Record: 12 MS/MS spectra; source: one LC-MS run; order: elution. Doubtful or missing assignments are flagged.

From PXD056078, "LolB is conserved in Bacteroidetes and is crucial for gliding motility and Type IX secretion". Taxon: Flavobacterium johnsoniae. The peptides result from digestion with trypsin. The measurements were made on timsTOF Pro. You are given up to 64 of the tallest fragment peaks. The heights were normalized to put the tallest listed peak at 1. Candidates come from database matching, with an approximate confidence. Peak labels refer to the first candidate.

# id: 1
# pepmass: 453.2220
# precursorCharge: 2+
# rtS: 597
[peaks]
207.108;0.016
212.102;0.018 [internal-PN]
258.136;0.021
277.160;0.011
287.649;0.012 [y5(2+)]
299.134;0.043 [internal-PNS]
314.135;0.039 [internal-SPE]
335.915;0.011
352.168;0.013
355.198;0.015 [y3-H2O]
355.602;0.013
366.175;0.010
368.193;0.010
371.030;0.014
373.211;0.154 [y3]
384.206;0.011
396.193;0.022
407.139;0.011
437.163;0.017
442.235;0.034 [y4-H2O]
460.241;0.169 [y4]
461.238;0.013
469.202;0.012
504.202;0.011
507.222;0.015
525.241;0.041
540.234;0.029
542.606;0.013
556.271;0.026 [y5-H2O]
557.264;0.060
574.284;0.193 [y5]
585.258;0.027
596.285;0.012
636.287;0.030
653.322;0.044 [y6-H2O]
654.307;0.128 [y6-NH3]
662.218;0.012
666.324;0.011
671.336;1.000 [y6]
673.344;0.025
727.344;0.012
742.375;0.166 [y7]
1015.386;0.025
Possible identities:
* YAPNSPEK: confident, 99%

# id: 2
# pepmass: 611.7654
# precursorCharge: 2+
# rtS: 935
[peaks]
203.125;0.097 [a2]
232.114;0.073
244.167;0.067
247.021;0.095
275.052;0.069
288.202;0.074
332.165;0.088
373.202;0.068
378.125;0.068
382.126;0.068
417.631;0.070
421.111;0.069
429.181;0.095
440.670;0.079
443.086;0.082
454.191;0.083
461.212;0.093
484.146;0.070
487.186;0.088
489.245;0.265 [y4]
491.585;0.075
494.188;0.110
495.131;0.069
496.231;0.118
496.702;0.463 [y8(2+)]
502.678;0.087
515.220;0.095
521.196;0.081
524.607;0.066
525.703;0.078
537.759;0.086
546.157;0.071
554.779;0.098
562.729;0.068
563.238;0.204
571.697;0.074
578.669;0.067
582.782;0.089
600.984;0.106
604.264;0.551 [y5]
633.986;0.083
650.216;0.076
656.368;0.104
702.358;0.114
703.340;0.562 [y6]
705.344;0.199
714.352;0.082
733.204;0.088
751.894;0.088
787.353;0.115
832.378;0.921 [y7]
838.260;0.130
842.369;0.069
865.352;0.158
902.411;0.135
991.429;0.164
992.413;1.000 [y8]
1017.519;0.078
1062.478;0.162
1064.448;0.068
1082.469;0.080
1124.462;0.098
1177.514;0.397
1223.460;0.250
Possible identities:
* VMC(cam)EVN(deam)AENR: fairly confident, 95%

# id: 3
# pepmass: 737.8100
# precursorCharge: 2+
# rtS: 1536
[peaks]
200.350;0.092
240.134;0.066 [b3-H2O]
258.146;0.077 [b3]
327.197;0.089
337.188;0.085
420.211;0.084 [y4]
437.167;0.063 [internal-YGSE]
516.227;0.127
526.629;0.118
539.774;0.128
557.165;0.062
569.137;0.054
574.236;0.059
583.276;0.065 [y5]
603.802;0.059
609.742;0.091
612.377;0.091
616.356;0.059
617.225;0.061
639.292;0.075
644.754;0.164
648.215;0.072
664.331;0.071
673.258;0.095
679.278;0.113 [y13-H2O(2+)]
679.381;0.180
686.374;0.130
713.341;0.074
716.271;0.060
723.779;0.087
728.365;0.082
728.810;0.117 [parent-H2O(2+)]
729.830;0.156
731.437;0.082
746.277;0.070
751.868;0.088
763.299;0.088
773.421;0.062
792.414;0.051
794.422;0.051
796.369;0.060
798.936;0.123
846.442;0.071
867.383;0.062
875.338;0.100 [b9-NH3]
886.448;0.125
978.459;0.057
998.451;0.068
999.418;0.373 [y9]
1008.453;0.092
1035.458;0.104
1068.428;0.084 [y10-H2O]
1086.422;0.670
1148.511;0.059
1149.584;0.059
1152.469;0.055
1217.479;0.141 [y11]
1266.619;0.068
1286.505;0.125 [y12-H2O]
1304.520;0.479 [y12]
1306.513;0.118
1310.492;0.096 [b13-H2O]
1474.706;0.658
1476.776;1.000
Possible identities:
* VASMSN(-nh3)GDFYGSEK: doubtful, 35%

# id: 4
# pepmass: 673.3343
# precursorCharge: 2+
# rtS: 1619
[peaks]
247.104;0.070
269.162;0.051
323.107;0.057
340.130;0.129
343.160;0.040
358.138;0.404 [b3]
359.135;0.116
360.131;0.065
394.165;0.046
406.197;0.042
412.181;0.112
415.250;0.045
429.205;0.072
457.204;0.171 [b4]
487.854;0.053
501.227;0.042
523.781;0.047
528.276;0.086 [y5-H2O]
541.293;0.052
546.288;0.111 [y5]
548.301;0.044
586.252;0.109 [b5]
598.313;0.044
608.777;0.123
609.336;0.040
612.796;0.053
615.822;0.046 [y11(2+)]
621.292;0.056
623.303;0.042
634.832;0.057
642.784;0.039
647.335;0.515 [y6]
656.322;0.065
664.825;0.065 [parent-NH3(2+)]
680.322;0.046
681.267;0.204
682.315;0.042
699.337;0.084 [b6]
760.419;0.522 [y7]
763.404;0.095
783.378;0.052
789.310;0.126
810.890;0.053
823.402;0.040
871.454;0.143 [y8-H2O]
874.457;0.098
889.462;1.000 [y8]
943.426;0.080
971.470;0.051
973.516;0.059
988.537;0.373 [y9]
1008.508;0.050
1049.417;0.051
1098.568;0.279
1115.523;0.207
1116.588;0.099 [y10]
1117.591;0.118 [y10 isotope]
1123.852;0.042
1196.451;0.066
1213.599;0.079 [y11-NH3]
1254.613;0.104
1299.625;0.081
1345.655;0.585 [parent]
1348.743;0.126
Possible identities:
* N(deam)NQVELTDNGIK: fairly confident, 85%
* NN(deam)QVELTDNGIK: doubtful, 10%

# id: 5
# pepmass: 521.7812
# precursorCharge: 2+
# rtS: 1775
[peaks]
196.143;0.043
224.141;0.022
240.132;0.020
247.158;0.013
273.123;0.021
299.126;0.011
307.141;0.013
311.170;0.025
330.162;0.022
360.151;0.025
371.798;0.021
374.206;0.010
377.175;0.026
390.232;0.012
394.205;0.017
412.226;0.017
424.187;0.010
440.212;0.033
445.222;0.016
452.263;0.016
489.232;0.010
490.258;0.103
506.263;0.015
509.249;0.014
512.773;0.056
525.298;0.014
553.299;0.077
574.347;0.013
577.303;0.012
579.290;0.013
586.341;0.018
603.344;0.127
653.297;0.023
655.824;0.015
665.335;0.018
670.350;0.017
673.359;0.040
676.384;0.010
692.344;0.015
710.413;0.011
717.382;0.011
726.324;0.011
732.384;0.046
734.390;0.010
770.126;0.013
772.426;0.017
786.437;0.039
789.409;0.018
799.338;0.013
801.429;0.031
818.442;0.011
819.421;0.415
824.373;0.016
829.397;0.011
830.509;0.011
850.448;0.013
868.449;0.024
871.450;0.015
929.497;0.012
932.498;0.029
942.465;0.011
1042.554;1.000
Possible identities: none found

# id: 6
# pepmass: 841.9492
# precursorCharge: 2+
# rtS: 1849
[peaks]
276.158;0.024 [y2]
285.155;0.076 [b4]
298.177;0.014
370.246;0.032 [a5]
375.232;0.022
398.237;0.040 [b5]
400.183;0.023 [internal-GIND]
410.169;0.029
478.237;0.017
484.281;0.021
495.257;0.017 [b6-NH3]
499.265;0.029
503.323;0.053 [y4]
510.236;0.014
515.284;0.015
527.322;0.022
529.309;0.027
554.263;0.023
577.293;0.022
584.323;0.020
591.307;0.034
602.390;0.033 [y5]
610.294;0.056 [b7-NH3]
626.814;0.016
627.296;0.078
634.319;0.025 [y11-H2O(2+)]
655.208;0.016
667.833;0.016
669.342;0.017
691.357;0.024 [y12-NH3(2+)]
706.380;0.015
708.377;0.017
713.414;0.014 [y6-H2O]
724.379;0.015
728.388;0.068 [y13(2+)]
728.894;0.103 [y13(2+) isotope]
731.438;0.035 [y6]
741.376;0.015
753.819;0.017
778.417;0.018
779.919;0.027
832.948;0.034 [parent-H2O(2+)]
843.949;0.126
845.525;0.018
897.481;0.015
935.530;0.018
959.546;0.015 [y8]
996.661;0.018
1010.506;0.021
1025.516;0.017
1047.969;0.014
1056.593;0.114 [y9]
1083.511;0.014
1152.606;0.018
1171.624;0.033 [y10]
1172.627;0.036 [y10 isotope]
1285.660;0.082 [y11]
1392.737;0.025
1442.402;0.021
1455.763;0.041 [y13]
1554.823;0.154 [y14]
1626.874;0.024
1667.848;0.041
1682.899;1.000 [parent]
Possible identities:
* GAVGINDPDIEVKVEK: leaning, 75%

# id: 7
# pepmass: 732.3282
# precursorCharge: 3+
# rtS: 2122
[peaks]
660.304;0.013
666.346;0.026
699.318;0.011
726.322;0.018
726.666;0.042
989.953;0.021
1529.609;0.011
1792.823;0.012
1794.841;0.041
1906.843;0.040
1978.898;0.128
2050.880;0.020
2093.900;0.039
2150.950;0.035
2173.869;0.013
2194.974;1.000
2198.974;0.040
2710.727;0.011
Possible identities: no reliable match

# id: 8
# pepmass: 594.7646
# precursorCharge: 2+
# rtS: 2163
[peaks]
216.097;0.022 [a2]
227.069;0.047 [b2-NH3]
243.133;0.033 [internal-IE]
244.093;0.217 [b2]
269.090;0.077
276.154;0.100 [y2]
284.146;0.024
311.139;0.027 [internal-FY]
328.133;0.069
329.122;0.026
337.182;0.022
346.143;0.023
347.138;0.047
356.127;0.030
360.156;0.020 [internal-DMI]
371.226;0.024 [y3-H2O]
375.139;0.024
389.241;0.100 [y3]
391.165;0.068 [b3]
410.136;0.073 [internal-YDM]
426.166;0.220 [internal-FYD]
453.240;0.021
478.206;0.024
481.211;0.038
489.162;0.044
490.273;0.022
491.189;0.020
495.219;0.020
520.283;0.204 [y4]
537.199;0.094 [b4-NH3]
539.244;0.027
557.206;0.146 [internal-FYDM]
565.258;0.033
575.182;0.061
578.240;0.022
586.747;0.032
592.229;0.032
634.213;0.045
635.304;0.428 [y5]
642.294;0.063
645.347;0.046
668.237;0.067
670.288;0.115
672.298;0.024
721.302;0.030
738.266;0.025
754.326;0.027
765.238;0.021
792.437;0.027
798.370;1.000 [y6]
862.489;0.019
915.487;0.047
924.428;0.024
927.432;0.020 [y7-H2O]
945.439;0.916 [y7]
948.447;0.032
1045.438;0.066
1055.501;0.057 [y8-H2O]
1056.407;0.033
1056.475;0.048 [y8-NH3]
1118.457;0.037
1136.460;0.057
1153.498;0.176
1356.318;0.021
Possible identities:
* DQFYDMIEK: confident, 99%

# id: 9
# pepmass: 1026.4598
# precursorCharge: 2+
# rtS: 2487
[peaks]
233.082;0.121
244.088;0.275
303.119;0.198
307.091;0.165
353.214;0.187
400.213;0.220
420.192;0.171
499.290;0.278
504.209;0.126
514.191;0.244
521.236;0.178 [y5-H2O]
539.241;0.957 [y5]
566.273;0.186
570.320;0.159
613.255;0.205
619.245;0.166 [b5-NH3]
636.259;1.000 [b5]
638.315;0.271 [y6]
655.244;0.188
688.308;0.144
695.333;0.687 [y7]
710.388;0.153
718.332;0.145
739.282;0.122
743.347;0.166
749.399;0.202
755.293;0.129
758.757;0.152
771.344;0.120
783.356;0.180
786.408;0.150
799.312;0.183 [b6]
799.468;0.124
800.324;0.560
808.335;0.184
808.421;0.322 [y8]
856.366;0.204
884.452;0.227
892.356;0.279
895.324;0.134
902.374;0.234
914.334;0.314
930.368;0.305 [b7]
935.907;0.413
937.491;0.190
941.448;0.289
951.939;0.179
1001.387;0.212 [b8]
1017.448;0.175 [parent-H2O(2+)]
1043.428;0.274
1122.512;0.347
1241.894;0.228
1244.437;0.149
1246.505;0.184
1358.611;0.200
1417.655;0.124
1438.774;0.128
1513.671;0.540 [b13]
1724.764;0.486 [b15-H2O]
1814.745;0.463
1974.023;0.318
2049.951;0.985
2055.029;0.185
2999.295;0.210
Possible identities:
* NYTQEYMADQLGVTQAGY: fairly confident, 90%

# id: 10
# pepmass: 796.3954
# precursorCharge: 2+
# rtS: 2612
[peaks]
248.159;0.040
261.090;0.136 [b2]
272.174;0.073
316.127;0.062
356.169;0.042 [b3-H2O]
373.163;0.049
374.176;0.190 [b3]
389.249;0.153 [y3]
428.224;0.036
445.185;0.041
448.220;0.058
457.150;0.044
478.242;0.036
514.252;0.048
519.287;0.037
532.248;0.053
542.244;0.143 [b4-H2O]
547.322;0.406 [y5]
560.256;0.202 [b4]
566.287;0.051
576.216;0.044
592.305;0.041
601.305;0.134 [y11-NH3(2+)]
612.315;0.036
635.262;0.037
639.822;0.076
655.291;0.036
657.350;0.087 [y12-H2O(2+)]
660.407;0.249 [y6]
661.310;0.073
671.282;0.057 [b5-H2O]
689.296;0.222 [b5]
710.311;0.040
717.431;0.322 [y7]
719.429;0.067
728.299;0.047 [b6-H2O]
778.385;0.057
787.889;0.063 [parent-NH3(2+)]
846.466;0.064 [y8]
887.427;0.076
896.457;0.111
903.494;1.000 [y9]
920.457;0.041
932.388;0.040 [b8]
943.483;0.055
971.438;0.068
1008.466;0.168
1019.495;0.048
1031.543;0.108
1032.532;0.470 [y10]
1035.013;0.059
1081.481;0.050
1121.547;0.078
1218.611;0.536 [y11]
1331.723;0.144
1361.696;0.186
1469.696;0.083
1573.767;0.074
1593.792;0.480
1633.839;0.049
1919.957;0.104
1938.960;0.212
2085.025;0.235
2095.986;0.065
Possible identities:
* EMIWQ(deam)GEGLGTLTR: tentative, 50%
* EMIWQ(deam)GEGIGTLTR: tentative, 50%

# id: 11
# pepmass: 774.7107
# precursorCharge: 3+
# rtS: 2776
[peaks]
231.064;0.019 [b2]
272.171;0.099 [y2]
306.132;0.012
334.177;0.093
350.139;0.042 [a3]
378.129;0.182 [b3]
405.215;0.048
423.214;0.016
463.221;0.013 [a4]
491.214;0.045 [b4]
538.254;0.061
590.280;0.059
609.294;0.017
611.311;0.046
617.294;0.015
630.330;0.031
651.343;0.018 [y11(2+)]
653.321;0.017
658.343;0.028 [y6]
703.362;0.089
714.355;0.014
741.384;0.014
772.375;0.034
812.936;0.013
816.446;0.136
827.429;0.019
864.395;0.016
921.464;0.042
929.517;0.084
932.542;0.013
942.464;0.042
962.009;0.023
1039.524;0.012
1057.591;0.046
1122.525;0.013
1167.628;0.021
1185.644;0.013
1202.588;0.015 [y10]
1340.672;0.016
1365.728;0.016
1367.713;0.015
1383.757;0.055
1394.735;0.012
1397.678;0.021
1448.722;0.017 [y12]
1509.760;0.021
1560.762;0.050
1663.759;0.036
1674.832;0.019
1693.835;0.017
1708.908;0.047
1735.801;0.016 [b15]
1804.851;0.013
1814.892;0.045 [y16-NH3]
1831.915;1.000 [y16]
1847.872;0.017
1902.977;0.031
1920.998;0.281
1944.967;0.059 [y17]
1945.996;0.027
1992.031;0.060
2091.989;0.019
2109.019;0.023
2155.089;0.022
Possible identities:
* DDFLPANTFVNK(cam)MNALSDPR: doubtful, 30%
* DDFLPANTFVNKM(cam)NALSDPR: doubtful, 5%

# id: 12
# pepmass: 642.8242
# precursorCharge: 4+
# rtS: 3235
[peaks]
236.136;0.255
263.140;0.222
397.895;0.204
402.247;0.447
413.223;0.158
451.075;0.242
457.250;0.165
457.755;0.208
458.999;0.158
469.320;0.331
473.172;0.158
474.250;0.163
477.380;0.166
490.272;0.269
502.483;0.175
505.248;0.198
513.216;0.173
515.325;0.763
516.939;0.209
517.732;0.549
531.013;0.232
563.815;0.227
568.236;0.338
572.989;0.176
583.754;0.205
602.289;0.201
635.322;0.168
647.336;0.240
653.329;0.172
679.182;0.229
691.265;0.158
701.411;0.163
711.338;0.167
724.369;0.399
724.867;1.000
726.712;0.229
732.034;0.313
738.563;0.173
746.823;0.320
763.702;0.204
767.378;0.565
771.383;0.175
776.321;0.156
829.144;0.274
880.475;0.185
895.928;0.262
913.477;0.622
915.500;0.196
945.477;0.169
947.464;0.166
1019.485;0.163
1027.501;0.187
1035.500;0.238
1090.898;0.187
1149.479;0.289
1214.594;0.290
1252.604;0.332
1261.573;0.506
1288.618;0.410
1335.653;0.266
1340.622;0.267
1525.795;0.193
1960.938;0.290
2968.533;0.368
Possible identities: unidentified